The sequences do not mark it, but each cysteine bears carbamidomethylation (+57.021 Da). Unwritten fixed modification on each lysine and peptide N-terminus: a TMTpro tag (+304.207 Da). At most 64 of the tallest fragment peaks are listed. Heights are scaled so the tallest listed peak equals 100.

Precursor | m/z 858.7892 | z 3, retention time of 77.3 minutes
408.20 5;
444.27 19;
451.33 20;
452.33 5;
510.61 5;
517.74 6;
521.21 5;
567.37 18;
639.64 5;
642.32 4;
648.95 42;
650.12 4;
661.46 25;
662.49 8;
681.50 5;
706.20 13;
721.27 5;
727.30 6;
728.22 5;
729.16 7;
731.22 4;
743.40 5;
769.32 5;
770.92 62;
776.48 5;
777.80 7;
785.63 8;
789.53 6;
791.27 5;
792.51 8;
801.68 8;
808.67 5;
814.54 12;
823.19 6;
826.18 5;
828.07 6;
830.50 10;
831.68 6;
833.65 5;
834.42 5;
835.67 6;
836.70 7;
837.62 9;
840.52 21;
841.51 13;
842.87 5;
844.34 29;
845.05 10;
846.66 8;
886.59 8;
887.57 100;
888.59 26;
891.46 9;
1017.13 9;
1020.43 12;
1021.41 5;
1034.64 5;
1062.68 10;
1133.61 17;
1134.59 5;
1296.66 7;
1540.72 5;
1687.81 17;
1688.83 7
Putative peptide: QETEVELYN[+0.9840]EFPEPIK
Match confidence: 95%
Modified residues: deamidation on N9 | Chemical formula: C105[13C]14H182N20[15N]4O38 | Monoisotopic mass: 2573.3398 Da | Precursor mass error: +2.3 ppm | Explained intensity: 64% | Backbone bonds with an ion: 10 of 15 | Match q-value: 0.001 | Protein: Ras-related protein Rab-7a (RAB7A, P51149) | Taxon: Homo sapiens | Precursor neutral mass: 2573.346 Da | Residues whose order the peaks leave open: Q1-E4, P12-E13, P14-I15
Peak labels:
408.20 5 unknown;
444.27 19 y5(2+);
451.33 20 y1;
452.33 5 y1 iso1;
510.61 5 unknown;
517.74 6 unknown;
521.21 5 unknown;
567.37 18 b7(2+);
639.64 5 unknown;
642.32 4 unknown;
648.95 42 b8(2+);
650.12 4 unknown;
661.46 25 y3;
662.49 8 y3 iso1;
681.50 5 unknown;
706.20 13 b9(2+);
721.27 5 unknown;
727.30 6 unknown;
728.22 5 unknown;
729.16 7 unknown;
731.22 4 unknown;
743.40 5 unknown;
769.32 5 unknown;
770.92 62 b10(2+);
776.48 5 unknown;
777.80 7 unknown;
785.63 8 unknown;
789.53 6 unknown;
791.27 5 unknown;
792.51 8 b4;
801.68 8 unknown;
808.67 5 unknown;
814.54 12 unknown;
823.19 6 unknown;
826.18 5 unknown;
828.07 6 unknown;
830.50 10 unknown;
831.68 6 unknown;
833.65 5 unknown;
834.42 5 unknown;
835.67 6 unknown;
836.70 7 unknown;
837.62 9 unknown;
840.52 21 unknown;
841.51 13 unknown;
842.87 5 unknown;
844.34 29 b11(2+);
845.05 10 unknown;
846.66 8 unknown;
886.59 8 unknown;
887.57 100 y5;
888.59 26 y5 iso1;
891.46 9 b5;
1017.13 9 unknown;
1020.43 12 b6;
1021.41 5 b6 iso1;
1034.64 5 y6;
1062.68 10 b15(2+) or y15-H2O(2+);
1133.61 17 b7;
1134.59 5 b7 iso1;
1296.66 7 b8;
1540.72 5 b10;
1687.81 17 b11;
1688.83 7 b11 iso1

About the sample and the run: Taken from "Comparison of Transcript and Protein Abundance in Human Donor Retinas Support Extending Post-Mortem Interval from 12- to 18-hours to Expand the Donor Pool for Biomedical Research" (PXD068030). Taxonomy: Homo sapiens. Conditions of this sample: material: retina (macular punch inferior to fovea); mixed in multiplex: post-mortem interval 12 h and 18 h, 7 donors; fraction: high pH fraction 20% acetonitrile. Protein digestion was performed with trypsin. The measurements used Orbitrap Eclipse as the mass spectrometer and CID for fragmentation. Fragment masses are of low resolution, good to about 0.5 m/z.